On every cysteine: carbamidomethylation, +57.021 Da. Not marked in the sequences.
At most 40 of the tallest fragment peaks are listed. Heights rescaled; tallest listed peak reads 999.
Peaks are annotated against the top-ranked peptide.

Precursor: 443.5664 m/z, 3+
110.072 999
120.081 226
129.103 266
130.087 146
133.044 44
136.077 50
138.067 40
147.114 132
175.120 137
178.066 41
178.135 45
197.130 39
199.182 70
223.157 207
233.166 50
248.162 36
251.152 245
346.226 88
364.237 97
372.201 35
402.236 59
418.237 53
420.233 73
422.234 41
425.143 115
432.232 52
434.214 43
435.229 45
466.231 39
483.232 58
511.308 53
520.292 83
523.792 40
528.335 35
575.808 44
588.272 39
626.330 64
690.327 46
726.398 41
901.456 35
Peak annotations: 147.114 -> y1, 248.162 -> y2, 466.231 -> y4, 690.327 -> y6, 483.232 -> y8²⁺, 251.152 -> b2, 364.237 -> b3, 511.308 -> b4, 726.398 -> b6, 432.232 -> b7²⁺, 129.103 -> y1-H2O, 130.087 -> y1-NH3, 402.236 -> y4-CH4SO, 626.330 -> y6-CH4SO, 901.456 -> y8-CH4SO, 346.226 -> b3-H2O, 223.157 -> a2, 422.234 -> p-CH4SO³⁺, 110.072 -> H immonium, 120.081 -> F immonium
Assignment: HLLFQSHM[+15.9949]ATK (confidence 99%)
Molecular formula: C59H93N17O16S
Precursor error: +5.0 ppm
Backbone bonds with an ion: 8 of 10
Observed mass: 1327.677 Da
Residues whose order the peaks leave open: H1-L2, M8-A9

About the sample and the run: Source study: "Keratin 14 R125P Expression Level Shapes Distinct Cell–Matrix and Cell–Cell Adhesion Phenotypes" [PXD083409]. The sample was prepared from Homo sapiens. Conditions of this sample: material: integrin adhesion complexes from keratinocytes; time: 72 h culture; extract: DTBP-crosslinked integrin adhesion complex isolation, in-gel trypsin digestion. The proteins underwent trypsin digestion. Acquisition instrument: Q Exactive HF.